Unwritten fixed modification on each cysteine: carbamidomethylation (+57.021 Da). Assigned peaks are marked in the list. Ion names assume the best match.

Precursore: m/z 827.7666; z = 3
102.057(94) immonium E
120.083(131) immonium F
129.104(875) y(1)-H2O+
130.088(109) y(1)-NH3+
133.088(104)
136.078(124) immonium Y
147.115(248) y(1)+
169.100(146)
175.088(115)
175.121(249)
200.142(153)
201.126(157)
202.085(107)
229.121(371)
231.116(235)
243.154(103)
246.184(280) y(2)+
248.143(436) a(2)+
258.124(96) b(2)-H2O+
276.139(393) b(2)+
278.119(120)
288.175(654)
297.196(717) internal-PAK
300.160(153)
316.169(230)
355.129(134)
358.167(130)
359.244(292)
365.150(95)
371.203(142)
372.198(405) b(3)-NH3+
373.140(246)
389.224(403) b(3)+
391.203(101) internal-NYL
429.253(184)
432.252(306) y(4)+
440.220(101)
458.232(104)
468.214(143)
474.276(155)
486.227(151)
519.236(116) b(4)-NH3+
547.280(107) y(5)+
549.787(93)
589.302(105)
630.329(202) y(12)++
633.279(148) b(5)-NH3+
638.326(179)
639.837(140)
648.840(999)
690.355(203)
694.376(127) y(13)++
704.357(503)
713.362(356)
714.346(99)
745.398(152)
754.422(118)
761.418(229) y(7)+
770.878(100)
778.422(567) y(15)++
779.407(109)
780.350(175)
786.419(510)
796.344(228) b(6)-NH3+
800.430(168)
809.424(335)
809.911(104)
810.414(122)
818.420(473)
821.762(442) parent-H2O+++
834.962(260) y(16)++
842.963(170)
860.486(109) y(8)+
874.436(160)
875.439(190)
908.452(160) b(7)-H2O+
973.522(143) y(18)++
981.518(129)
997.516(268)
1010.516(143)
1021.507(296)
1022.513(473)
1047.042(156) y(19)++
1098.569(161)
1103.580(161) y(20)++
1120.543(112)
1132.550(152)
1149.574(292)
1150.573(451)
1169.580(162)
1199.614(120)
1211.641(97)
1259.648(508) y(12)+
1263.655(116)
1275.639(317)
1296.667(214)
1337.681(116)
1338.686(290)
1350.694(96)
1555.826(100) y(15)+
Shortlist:
1. QFLM[+15.9949]NYLPAKPGNMVTIDGEVK (confidence 0.99)
Mods: oxidation on M4
Monoisotopic mass: 2480.2444 Da
Precursor error: +13.5 ppm
Explained intensity: 37%
Source protein: tRNA-specific 2-thiouridylase MnmA (mnmA, A0A5F0N084)
Residues: 213-234
Neutral mass: 2480.278 Da

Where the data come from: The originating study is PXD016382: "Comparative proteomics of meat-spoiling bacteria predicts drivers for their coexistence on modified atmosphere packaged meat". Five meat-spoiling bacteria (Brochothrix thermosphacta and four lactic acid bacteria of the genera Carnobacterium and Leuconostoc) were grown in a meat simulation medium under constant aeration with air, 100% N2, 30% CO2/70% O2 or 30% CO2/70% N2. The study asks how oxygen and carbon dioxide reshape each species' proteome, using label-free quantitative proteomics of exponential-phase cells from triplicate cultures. Experimental condition: material: bacterial cells; medium: meat simulation medium; time: exponential growth phase. The digest was prepared with trypsin. Instrument: Q Exactive HF-X, HCD.